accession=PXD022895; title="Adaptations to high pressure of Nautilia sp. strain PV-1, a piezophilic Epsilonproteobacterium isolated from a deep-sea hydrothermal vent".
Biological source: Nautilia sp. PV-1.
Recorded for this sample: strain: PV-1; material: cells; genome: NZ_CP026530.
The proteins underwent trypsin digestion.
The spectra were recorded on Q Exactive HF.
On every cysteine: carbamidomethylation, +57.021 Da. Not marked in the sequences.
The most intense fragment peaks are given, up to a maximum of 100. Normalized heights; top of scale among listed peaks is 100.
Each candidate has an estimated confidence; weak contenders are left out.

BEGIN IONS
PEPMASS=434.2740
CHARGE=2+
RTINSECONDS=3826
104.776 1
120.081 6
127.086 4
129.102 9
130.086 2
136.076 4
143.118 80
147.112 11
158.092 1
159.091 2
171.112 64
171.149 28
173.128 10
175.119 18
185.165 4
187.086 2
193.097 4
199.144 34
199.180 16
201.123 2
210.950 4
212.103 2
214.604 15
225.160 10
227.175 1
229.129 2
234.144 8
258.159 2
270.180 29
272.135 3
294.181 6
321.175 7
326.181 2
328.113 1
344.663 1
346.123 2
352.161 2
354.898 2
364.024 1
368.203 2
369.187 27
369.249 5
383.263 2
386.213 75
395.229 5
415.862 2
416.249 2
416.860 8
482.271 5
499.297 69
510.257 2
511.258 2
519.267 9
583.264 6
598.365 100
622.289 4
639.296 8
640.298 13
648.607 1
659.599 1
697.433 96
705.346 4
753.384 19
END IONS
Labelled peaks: 175.12 y1; 386.21 y3; 499.30 y4; 598.37 y5; 697.43 y6; 171.11 b2; 270.18 b3; 369.25 b4; 158.09 y1-NH3; 272.14 y2-NH3; 368.20 y3-H2O; 369.19 y3-NH3; 482.27 y4-NH3; 143.12 a2; 171.15 int(VV-CO); 199.14 int(VV); 212.10 int(PN)
Call: AVVVIPNR
Confidence in the match: very strong
PTMs: none | Molecular formula: C39H70N12O10 | Calculated mass: 866.5338 Da | Bonds covered: 5 of 7 | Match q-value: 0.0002 | From protein: Homoserine kinase (thrB, B9L6E6) | Protein positions: 161-168